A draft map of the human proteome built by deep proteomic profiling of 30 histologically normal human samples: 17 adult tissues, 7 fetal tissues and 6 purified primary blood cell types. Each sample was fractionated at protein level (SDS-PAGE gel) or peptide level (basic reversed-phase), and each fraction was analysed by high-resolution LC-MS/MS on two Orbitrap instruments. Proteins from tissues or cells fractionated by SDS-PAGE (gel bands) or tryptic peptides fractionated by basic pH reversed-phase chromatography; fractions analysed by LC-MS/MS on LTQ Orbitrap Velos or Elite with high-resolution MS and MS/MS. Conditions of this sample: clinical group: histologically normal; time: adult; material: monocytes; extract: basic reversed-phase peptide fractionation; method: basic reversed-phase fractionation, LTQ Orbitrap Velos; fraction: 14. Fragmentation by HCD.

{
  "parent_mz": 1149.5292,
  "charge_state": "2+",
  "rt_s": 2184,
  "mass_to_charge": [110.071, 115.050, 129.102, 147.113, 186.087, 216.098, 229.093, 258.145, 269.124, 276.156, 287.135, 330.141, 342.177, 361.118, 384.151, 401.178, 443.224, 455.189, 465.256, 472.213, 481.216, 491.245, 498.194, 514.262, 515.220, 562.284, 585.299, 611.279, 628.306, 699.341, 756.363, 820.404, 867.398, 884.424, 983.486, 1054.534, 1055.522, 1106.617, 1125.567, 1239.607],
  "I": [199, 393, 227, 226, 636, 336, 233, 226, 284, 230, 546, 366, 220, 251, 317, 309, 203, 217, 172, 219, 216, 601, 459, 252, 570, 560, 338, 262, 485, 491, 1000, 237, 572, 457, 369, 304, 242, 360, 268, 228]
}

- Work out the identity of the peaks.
  y1 at 147.113, y2 at 276.156, y4 at 491.245, y5 at 562.284, y6 at 699.341, y7 at 756.363, y8 at 884.424, y9 at 983.486, y10 at 1054.534, y11 at 1125.567, y12 at 1239.607, b1 at 115.050, b2 at 186.087, b3 at 287.135, b4 at 401.178, b5 at 515.220, b6 at 628.306, y1-H2O at 129.102, y2-H2O at 258.145, y8-NH3 at 867.398, b3-H2O at 269.124, b4-NH3 at 384.151, b5-NH3 at 498.194, b6-NH3 at 611.279, internal-TN at 216.098, internal-NN at 229.093, internal-TNN at 330.141, internal-NNL at 342.177, internal-C[+57.0215]EA at 361.118, internal-TNNL at 443.224, imm. H at 110.071

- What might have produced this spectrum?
  [+43.0058]-AATNNLC[+57.0215]EAANAAVQGHASQEK
Confidence in the match: 0.99

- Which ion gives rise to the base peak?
  At m/z 756.363: y7, corresponding to the last 7 residues (GHASQEK), charge 1+.

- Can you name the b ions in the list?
  b1, b2, b3, b4, b5 and b6.

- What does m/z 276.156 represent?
  For m/z 276.156, the assignment is y2: the last 2 residues (EK), charge 1+.

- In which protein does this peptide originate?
  Talin-1 (TLN1, Q9Y490), residues 2402 to 2423.